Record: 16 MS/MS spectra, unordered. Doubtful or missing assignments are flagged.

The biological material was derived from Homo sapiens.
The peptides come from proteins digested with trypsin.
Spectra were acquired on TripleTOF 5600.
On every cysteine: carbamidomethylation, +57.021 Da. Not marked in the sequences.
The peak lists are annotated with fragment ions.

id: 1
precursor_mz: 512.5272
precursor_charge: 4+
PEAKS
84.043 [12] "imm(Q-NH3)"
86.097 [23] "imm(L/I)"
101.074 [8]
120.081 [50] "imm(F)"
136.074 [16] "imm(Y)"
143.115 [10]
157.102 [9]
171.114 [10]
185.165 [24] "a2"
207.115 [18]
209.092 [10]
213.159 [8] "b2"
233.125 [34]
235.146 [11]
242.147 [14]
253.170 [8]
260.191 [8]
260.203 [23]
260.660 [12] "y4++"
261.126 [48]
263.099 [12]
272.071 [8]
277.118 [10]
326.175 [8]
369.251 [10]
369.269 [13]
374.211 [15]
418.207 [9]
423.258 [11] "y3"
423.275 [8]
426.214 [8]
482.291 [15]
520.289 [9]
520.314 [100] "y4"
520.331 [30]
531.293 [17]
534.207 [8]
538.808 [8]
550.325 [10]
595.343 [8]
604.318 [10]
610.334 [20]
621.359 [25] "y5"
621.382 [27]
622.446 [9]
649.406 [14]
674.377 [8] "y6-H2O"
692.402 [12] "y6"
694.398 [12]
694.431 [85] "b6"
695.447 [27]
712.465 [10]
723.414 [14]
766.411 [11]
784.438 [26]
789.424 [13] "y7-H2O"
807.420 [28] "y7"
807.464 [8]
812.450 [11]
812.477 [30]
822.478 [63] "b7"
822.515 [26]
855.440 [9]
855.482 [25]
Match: VIRPLDQPSSFDATPYIK - probable
Theoretical neutral mass: 2046.0786 Da
Intensity explained: 41%
Bond coverage: 8 of 17
From protein: Cullin-associated NEDD8-dissociated protein 1 (CAND1, Q86VP6)
Measured neutral mass: 2046.080 Da

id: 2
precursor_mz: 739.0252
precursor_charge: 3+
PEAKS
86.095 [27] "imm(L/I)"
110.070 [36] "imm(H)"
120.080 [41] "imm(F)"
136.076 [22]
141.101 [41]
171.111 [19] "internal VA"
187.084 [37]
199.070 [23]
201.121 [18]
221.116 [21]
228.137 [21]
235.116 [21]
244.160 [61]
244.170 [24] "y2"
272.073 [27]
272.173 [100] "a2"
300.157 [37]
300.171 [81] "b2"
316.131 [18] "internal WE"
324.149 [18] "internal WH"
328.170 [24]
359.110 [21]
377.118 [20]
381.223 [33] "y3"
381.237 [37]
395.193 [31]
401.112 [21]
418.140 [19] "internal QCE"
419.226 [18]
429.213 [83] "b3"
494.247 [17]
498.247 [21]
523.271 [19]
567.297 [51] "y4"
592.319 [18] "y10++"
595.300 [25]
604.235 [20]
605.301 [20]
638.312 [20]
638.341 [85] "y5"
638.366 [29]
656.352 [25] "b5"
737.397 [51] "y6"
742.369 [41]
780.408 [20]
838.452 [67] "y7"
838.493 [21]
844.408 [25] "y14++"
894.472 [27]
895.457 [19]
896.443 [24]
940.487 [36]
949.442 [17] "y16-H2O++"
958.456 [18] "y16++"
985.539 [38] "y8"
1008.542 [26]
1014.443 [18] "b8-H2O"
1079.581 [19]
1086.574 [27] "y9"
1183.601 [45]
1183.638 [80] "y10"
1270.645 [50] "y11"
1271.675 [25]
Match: LWEVQCESPTFTVAWHPK - secure
Theoretical neutral mass: 2214.0568 Da
Intensity explained: 52%
Bond coverage: 14 of 17
From protein: THO complex subunit 3 (THOC3, Q96J01)
Measured neutral mass: 2214.054 Da

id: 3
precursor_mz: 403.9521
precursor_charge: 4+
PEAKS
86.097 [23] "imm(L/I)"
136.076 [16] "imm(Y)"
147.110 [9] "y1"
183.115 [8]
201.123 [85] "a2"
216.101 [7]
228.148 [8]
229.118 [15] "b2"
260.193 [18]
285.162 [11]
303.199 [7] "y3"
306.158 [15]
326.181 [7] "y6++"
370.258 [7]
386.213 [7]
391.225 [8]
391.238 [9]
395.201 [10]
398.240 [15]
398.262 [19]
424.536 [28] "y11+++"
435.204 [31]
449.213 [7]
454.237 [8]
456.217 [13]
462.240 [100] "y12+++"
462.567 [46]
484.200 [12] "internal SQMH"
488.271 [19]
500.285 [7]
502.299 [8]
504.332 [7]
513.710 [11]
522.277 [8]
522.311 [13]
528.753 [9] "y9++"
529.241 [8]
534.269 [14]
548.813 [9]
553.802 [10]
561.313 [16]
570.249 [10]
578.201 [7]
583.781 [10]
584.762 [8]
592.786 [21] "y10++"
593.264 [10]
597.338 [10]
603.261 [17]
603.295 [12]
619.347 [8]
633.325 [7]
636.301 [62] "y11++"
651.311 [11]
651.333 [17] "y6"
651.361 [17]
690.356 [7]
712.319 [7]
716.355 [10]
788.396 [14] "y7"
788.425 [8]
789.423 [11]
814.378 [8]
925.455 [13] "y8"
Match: DLLSQMHHYNAGVK - secure
Theoretical neutral mass: 1611.7828 Da
Intensity explained: 44%
Bond coverage: 9 of 13
From protein: Testis-expressed protein 10 (TEX10, Q9NXF1)
Measured neutral mass: 1611.779 Da

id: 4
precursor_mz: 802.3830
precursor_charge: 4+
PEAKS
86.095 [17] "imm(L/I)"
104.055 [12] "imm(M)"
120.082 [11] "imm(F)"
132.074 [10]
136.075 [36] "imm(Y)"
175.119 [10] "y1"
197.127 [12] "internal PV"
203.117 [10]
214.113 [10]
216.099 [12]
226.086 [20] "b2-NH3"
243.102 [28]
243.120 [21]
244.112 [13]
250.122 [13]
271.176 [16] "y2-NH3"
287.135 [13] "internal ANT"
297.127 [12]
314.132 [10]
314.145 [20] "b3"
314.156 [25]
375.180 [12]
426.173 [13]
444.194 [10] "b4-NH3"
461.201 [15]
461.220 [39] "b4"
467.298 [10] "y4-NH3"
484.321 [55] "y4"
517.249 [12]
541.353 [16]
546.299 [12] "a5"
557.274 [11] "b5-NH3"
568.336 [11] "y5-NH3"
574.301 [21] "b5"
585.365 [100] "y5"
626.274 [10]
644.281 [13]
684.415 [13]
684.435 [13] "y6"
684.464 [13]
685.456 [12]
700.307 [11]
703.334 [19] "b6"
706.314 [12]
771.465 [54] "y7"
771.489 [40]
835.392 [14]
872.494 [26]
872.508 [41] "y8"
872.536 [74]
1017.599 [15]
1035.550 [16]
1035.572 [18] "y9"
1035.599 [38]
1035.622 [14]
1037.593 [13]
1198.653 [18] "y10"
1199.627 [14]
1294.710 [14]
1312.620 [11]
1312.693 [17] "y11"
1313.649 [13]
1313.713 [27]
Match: NQAFIEMNTEEAANTMVNYYTSVTPVLR - probable
Theoretical neutral mass: 3205.5060 Da
Intensity explained: 49%
Bond coverage: 13 of 27
From protein: Polypyrimidine tract-binding protein 1 (PTBP1, P26599)
Measured neutral mass: 3205.503 Da

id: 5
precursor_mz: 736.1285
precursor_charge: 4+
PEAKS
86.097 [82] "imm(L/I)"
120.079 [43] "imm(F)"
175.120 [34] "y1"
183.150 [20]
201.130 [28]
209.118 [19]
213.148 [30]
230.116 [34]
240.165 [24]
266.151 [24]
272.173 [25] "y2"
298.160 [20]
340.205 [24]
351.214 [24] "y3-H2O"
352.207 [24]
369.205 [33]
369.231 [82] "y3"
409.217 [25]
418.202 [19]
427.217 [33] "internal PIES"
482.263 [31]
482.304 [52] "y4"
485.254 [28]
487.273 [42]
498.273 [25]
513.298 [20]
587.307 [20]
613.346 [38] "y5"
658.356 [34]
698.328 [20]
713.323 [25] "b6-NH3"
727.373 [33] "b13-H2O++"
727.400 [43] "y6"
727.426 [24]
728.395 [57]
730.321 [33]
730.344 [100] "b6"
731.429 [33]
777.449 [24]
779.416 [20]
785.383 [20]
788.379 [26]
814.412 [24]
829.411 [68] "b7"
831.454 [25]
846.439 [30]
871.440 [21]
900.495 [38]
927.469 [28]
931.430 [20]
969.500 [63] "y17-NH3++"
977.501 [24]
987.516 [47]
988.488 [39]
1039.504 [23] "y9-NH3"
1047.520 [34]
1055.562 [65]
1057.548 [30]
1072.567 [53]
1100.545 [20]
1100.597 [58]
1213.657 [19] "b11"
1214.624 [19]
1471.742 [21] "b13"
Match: RTTQQDVASLLEEFGPIESINMIPPR - probable
Theoretical neutral mass: 2940.5015 Da
Intensity explained: 37%
Bond coverage: 10 of 25
From protein: SR-related and CTD-associated factor 4 (SCAF4, O95104)
Measured neutral mass: 2940.485 Da

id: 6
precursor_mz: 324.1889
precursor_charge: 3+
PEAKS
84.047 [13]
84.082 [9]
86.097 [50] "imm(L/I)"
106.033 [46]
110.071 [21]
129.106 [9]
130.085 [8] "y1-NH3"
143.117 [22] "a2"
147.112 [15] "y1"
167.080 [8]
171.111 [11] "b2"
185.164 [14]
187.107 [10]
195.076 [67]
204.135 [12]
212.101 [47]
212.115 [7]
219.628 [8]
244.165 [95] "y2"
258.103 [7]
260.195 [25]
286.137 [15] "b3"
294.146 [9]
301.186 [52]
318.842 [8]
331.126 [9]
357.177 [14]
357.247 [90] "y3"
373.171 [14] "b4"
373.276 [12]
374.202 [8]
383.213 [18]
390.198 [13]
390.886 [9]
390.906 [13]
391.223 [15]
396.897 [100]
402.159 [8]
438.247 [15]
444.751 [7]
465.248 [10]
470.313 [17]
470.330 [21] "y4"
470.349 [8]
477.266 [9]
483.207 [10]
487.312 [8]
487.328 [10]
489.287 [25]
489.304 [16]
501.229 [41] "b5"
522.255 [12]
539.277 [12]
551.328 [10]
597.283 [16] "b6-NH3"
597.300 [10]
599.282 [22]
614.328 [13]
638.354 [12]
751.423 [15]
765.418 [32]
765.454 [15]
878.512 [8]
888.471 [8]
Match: AVDSQILPK - secure
Theoretical neutral mass: 969.5495 Da
Intensity explained: 31%
Bond coverage: 7 of 8
From protein: Large ribosomal subunit protein eL6 (RPL6, Q02878)
Measured neutral mass: 969.545 Da

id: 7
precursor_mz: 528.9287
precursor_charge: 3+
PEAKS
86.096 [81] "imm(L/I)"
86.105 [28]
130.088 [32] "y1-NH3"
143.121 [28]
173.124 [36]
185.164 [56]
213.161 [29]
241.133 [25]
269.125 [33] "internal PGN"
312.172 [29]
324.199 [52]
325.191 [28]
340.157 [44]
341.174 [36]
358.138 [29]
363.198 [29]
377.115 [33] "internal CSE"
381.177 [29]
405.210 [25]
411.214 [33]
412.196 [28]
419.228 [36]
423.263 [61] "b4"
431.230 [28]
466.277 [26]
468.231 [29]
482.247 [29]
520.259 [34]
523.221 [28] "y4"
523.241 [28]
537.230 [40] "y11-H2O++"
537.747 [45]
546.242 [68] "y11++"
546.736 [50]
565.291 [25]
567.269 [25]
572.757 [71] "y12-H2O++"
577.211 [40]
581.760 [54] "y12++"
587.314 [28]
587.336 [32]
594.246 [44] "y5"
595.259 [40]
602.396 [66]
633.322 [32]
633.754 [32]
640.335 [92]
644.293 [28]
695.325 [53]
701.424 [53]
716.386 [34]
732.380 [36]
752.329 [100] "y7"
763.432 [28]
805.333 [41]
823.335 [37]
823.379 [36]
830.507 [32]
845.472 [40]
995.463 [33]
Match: (-17.03)-QVLVAPGNAGTACSEK - probable
Theoretical neutral mass: 1583.7614 Da
Intensity explained: 27%
Bond coverage: 5 of 15
From protein: Trifunctional purine biosynthetic protein adenosine-3 (GART, P22102)
Measured neutral mass: 1583.764 Da

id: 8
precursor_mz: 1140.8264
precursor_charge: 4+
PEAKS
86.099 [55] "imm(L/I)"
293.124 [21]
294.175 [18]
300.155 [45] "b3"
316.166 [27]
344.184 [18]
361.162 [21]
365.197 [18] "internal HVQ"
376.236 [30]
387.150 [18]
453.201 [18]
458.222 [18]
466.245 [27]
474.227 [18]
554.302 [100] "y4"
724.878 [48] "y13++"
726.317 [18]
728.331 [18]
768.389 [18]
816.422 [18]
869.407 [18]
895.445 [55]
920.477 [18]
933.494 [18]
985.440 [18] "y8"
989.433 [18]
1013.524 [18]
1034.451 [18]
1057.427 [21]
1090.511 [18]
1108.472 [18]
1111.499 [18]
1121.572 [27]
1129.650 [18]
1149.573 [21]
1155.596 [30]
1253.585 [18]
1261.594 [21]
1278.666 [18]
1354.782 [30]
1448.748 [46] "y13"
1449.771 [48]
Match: IDALSCLYVILCNHSPQVFHPHVQALVPPVVACVGDPFYK - uncertain
Measured neutral mass: 4559.276 Da

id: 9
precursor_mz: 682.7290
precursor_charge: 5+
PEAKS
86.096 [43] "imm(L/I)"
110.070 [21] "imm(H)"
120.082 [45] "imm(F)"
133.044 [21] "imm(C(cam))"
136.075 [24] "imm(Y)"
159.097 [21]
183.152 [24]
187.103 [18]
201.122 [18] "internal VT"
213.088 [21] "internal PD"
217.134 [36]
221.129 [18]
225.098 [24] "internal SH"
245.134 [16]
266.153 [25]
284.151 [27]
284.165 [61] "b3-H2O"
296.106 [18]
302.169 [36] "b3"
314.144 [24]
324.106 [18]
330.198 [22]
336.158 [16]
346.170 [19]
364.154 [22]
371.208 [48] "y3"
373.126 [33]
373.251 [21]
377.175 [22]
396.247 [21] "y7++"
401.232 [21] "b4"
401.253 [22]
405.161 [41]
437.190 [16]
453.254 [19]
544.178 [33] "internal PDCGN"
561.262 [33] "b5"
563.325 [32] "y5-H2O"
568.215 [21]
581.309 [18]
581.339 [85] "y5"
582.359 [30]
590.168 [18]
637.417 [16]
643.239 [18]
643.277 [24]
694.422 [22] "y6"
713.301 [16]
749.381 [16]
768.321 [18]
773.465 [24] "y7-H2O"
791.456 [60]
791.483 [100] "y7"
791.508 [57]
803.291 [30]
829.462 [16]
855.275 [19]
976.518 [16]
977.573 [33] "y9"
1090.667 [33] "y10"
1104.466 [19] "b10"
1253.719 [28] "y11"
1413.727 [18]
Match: STLVCPDCGNVSVTFDPFCYLSVPLPISHK - probable
Theoretical neutral mass: 3408.6193 Da
Intensity explained: 48%
Bond coverage: 11 of 29
From protein: Ubiquitin carboxyl-terminal hydrolase 11 (USP11, P51784)
Measured neutral mass: 3408.609 Da

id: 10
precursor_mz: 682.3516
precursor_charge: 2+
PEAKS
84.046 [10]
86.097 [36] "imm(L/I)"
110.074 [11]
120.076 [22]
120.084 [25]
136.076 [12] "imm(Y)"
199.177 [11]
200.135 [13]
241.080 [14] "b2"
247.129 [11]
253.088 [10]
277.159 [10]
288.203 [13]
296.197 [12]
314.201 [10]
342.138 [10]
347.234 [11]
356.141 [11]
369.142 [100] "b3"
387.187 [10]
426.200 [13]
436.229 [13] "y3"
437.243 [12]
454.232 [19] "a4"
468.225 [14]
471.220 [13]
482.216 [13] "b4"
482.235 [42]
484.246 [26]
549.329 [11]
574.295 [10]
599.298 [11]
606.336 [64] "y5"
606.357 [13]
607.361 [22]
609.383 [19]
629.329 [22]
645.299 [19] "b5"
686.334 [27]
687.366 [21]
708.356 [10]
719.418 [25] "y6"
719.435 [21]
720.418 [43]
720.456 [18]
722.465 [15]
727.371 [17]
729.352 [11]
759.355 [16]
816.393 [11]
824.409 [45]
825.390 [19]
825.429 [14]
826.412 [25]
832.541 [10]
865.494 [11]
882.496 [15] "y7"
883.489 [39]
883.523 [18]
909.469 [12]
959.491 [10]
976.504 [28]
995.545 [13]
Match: (-17.03)-QEQLYLGLFNR - secure
Theoretical neutral mass: 1362.6932 Da
Intensity explained: 27%
Bond coverage: 6 of 10
From protein: SWI/SNF-related matrix-associated actin-dependent regulator of chromatin subfamily A containing DEAD/H box 1 (SMARCAD1, Q9H4L7)
Measured neutral mass: 1362.689 Da

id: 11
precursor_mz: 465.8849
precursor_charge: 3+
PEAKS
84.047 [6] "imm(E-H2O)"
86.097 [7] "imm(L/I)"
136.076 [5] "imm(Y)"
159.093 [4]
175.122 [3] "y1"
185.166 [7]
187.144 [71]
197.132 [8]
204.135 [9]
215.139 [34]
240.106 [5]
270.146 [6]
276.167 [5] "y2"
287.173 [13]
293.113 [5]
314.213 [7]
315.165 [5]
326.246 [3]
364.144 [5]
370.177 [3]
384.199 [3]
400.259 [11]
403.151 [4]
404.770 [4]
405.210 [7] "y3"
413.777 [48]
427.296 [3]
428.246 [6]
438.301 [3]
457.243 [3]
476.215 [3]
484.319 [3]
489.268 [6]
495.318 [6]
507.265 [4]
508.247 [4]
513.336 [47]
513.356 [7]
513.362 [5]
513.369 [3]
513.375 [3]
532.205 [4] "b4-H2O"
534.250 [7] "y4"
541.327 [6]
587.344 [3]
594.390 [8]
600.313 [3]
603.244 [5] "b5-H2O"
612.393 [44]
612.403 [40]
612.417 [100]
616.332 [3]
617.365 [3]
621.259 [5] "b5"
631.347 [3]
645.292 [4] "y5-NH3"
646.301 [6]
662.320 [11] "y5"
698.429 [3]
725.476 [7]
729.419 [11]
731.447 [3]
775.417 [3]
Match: EQYEALQEETR - probable
Theoretical neutral mass: 1394.6314 Da
Intensity explained: 10%
Bond coverage: 6 of 10
From protein: Microtubule-actin cross-linking factor 1, isoforms 1/2/3/4/5 (MACF1, Q9UPN3)
Measured neutral mass: 1394.633 Da

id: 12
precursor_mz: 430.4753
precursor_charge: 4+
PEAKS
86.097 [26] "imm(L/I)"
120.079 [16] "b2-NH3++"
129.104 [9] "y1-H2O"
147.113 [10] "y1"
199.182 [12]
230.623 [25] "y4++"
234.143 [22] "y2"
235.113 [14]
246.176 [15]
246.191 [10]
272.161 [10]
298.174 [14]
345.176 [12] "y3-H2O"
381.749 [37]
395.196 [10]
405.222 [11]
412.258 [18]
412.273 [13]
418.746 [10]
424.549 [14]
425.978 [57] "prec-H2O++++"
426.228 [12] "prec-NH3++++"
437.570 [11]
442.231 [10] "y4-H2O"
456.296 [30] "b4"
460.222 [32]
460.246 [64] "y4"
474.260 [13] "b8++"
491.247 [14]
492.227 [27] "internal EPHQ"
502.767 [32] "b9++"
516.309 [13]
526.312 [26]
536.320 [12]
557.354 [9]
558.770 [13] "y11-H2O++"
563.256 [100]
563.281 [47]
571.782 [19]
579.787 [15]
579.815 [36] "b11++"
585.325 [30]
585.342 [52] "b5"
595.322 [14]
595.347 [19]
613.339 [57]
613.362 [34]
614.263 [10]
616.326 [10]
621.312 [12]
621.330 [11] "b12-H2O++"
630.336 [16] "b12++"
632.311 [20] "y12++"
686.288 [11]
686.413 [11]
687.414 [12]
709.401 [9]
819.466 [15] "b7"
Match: RVSLEPHQGPGTPESK - secure
Theoretical neutral mass: 1717.8747 Da
Intensity explained: 43%
Bond coverage: 9 of 15
From protein: Nuclear mitotic apparatus protein 1 (NUMA1, Q14980)
Measured neutral mass: 1717.872 Da

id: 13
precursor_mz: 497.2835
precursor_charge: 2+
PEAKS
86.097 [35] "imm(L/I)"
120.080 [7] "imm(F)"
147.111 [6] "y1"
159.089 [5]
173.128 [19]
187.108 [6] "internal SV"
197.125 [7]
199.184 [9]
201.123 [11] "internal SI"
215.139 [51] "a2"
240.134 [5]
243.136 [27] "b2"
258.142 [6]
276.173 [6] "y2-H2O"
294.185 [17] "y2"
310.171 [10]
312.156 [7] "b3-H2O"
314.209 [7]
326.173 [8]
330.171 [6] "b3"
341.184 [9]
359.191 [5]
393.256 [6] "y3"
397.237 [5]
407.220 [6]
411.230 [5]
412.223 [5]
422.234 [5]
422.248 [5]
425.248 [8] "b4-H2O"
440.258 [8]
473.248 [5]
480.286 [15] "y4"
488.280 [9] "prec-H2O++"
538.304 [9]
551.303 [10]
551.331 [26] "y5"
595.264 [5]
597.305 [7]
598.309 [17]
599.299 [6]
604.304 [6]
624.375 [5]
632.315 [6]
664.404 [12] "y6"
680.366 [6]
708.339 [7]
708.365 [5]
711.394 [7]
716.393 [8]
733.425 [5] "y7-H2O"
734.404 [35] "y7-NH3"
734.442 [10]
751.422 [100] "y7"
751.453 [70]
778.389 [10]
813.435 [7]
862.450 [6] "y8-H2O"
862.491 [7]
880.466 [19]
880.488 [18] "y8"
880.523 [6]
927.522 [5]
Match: LESIASVFK - secure
Theoretical neutral mass: 992.5542 Da
Intensity explained: 53%
Bond coverage: 8 of 8
From protein: G patch domain-containing protein 8 (GPATCH8, Q9UKJ3)
Measured neutral mass: 992.552 Da

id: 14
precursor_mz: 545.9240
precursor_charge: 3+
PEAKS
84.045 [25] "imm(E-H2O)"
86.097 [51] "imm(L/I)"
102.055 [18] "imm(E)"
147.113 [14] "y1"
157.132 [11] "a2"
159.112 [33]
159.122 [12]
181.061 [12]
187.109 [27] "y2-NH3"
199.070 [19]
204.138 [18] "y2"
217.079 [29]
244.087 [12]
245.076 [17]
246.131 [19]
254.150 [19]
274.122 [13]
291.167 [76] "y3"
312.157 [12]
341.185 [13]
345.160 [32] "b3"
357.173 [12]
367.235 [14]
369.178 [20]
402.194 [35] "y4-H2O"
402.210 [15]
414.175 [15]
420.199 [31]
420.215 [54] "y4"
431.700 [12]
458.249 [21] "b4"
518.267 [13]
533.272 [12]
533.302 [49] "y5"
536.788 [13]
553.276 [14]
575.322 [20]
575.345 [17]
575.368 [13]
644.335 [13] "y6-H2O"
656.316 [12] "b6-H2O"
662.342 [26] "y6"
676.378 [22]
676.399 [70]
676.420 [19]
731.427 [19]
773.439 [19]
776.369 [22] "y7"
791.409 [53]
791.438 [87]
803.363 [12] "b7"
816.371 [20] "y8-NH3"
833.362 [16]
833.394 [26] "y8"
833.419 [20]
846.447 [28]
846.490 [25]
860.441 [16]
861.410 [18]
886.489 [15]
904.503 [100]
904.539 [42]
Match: LACLSEEGNEIESGK - secure
Theoretical neutral mass: 1634.7458 Da
Intensity explained: 36%
Bond coverage: 10 of 14
From protein: Exosome complex exonuclease RRP44 (DIS3, Q9Y2L1)
Measured neutral mass: 1634.750 Da

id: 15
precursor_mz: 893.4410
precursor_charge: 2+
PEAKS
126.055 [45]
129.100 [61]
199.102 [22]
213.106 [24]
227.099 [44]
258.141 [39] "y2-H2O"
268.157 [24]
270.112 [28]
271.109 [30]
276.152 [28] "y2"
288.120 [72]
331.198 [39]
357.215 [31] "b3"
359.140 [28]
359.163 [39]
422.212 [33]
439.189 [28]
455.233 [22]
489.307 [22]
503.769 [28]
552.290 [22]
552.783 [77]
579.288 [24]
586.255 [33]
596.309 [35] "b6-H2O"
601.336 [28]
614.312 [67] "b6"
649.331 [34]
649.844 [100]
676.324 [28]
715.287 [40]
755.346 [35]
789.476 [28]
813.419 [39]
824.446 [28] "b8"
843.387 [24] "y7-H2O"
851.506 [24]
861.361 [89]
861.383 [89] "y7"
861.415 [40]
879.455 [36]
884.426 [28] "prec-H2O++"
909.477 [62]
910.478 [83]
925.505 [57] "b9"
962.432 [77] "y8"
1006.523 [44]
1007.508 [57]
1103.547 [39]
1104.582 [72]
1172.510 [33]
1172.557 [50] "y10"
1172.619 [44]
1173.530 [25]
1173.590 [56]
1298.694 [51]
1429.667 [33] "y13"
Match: KIDGAEPLTPEETEEK - probable
Theoretical neutral mass: 1784.8680 Da
Intensity explained: 24%
Bond coverage: 5 of 15
From protein: SWI/SNF-related matrix-associated actin-dependent regulator of chromatin subfamily A member 1 (SMARCA1, P28370)
Measured neutral mass: 1784.867 Da

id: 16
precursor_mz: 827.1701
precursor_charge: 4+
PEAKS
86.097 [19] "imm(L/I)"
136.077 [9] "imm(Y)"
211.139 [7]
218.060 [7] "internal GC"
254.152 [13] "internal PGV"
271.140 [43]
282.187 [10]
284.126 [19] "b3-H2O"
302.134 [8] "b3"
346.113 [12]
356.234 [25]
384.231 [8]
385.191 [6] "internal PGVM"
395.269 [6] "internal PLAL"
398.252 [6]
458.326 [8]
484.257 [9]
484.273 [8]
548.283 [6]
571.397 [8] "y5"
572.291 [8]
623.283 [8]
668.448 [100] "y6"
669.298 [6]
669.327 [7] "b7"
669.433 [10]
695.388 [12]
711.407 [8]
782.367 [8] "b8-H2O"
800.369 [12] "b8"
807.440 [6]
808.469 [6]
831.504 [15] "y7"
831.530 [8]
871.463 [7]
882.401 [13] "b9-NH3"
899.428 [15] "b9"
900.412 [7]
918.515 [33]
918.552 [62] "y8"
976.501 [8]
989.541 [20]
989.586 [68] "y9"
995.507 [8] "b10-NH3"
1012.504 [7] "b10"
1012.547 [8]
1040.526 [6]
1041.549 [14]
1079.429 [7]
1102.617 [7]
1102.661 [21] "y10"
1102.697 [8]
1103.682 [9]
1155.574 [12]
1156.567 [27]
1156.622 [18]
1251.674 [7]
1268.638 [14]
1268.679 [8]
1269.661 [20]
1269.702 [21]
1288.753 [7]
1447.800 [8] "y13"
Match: DSVNPGVMVLLGCGALSSTCGQLASYPLALVR - probable
Theoretical neutral mass: 3304.6618 Da
Intensity explained: 48%
Bond coverage: 12 of 31
From protein: Mitochondrial adenyl nucleotide antiporter SLC25A24 (SLC25A24, Q6NUK1)
Measured neutral mass: 3304.651 Da